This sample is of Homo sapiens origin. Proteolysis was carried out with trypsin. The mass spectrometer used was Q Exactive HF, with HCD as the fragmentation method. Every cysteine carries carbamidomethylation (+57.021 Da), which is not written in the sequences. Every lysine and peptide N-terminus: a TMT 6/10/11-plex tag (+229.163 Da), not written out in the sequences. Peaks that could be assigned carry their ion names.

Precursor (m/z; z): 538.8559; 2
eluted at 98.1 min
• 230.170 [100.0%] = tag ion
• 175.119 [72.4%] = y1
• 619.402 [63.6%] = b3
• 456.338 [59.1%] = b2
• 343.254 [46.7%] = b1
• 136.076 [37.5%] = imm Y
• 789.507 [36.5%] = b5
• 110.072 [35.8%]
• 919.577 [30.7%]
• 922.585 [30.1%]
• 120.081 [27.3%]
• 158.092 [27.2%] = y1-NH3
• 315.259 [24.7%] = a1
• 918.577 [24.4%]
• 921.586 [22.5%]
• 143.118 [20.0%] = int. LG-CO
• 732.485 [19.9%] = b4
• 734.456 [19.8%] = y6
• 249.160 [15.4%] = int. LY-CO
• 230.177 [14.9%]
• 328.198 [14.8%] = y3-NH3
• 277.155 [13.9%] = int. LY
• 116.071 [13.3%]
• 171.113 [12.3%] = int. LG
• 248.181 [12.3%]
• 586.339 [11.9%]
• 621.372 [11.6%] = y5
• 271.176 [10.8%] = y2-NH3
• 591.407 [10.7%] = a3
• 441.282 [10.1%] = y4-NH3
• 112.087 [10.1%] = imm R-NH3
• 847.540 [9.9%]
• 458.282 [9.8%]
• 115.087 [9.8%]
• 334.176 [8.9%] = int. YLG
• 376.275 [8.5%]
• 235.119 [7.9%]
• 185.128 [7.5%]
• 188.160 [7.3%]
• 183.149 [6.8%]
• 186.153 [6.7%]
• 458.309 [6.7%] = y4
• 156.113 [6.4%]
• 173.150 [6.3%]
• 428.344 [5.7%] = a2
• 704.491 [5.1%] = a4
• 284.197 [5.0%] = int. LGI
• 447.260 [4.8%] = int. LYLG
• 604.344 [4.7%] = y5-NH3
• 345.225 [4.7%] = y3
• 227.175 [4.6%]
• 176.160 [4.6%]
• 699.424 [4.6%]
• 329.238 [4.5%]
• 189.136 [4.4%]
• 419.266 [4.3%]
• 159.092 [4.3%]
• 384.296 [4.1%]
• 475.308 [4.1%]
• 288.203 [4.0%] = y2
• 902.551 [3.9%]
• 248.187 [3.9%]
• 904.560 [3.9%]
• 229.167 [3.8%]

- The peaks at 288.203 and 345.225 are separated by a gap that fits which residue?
  Measured gap 57.022 versus residue mass 57.021: a match to glycine (G).

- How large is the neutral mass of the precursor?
  1075.697 Da [(m/z − 1.00728) × 2].

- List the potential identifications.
  #1 LLYLGIR [0.99]

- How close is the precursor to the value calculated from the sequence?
  The theoretical value, m/z 538.8551, yields a relative error of +1.5 ppm.